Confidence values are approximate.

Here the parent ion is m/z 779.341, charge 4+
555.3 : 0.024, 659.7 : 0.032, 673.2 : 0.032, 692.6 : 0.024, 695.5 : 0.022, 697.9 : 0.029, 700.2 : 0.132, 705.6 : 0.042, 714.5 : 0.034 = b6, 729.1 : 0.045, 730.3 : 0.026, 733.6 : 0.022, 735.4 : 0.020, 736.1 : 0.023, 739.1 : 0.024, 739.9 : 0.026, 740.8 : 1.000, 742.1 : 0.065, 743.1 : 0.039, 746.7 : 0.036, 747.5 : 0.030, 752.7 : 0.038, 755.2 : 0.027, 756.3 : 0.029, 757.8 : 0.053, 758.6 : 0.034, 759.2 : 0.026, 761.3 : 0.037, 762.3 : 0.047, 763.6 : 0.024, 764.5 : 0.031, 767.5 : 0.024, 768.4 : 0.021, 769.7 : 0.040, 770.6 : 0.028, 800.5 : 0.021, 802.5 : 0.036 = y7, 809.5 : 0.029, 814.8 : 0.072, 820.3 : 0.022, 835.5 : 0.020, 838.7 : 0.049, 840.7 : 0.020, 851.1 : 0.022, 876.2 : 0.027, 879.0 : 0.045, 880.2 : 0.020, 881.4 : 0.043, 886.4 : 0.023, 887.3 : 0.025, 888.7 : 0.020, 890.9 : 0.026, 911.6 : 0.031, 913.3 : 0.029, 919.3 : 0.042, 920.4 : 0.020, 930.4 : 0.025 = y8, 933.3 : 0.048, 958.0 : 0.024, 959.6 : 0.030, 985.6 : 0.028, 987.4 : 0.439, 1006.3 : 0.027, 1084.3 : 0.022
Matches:
* RKQDDADQDMMM(+15.99)AGM(+15.99)ASQAAQEAEINAR [outside chance]
* RKQDDADQDM(+15.99)M(+15.99)MAGMASQAAQEAEINAR [outside chance]
* RKQDDADQDM(+15.99)MM(+15.99)AGMASQAAQEAEINAR [outside chance]
* RKQDDADQDMM(+15.99)M(+15.99)AGMASQAAQEAEINAR [outside chance]
Same sequence; the site is what is uncertain.

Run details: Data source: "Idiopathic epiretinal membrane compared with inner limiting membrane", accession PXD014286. Organism: Homo sapiens. The study compares the proteome of epiretinal membranes from patients with idiopathic epiretinal membrane against the inner limiting membrane from patients with idiopathic macular hole, using label-free nLC-MS/MS. Sample details: material: epiretinal membrane; clinical group: idiopathic epiretinal membrane. Peptides were produced with trypsin as the protease. How were the spectra acquired? On Orbitrap Fusion, using CID. Fragments were measured at unit resolution, so match them within 0.5 m/z.